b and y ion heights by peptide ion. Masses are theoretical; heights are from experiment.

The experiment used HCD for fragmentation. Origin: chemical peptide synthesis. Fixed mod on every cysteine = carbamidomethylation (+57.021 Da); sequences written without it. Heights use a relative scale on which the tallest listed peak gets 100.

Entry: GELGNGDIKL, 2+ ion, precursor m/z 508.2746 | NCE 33
132.1019 15 y1
187.0713 70 b2
260.1969 54 y2
300.1554 7 b3
330.1898 1 y6(2+)
357.1768 3 b4
358.7005 1 y7(2+)
373.2809 27 y3
415.2425 7 y8(2+)
442.7273 1 b9(2+)
471.2198 1 b5
488.3079 4 y4
545.3293 16 y5
643.2682 2 b7
659.3723 22 y6
716.3937 100 y7
756.3522 2 b8
829.4778 48 y8
884.4472 1 b9

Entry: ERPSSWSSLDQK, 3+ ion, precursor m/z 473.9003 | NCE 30
147.1128 44 y1
275.1714 40 y2
286.1510 19 b2
390.1983 40 y3
415.6932 6 b7(2+)
470.2358 18 b4
503.2824 33 y4
557.2678 98 b5
590.3144 65 y5
645.8255 8 y11(2+)
677.3464 100 y6
743.3471 37 b6

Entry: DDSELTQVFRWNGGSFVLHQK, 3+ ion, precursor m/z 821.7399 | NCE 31
147.1128 12 y1
231.0612 31 b2
275.1714 11 y2
318.0932 23 b3
412.2303 26 y3
447.1358 30 b4
525.3143 13 y4
560.2198 10 b5
661.2675 4 b6
714.8784 16 y12(2+)
788.4126 51 y13(2+)
837.9468 36 y14(2+)
901.9761 37 y15(2+)
952.4999 100 y16(2+)
972.5261 16 y9
1009.0419 49 y17(2+)
1086.5691 5 y10
1117.0792 11 y19(2+)
1272.6484 6 y11

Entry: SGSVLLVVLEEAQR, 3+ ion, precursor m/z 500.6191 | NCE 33
145.0608 9 b2
175.1190 50 y1
303.1775 10 y2
374.2146 40 y3
444.2453 24 b5
503.2572 73 y4
557.3293 21 b6
632.2998 100 y5
656.3978 21 b7
745.3839 81 y6
755.4662 12 b8
844.4523 37 y7
943.5208 9 y8

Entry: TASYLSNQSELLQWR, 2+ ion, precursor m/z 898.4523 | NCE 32
173.0921 19 b2
175.1190 19 y1
260.1241 23 b3
361.1983 26 y2
423.1874 8 b4
489.2568 36 y3
536.2715 5 b5
602.3409 24 y4
715.4250 22 y5
844.4676 18 y6
865.4050 4 b8
931.4996 55 y7
1059.5582 25 y8
1173.6011 35 y9
1260.6332 100 y10
1373.7172 33 y11
1536.7805 5 y12
1623.8125 5 y13